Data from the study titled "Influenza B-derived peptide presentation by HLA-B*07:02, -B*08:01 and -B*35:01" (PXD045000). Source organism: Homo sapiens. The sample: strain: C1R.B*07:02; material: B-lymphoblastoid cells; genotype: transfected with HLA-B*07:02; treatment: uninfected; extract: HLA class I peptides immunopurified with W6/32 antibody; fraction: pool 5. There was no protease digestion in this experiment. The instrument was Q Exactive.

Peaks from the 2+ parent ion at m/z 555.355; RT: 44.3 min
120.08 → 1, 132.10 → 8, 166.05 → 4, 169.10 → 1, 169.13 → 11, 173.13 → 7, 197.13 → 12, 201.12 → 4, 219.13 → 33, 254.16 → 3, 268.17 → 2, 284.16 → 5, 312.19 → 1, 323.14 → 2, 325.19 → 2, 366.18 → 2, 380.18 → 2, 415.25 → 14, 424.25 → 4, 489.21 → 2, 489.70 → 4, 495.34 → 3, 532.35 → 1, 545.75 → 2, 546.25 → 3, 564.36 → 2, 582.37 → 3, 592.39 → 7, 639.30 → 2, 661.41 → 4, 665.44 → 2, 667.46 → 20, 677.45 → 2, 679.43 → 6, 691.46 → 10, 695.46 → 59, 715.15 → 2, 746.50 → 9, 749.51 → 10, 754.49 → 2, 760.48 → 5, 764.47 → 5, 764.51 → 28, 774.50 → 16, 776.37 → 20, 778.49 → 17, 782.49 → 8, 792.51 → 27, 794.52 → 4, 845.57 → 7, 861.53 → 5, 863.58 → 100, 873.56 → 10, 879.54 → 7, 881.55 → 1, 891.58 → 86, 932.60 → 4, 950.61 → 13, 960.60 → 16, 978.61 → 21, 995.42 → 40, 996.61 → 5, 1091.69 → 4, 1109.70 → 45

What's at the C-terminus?
L/I, that is, leucine or isoleucine.

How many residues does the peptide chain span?
10 residues long.

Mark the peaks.
863.58 a8; 891.58 b8; 695.46 b6; 219.13 y2; 764.51 a7; 792.51 b7; 978.61 b9; 667.46 a6; 960.60 b9-H2O; 774.50 b7-H2O; 415.25 y4; 950.61 a9; 197.13 internal PV; 169.13 internal PV-CO; 873.56 b8-H2O; 132.10 y1; 284.16 internal PVS; 201.12 y2-H2O; 582.37 b5; 254.16 b2; 495.34 b4; 677.45 b6-H2O; 564.36 b5-H2O

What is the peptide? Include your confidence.
RPKISLPVSL
Chance of being right: 0.99

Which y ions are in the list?
y1, y2 and y4.

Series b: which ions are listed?
b2, b4, b5, b6, b7, b8 and b9.

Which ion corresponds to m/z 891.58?
The identity of the m/z 891.58 peak is b8: the first 8 residues (RPKISLPV), charge 1+.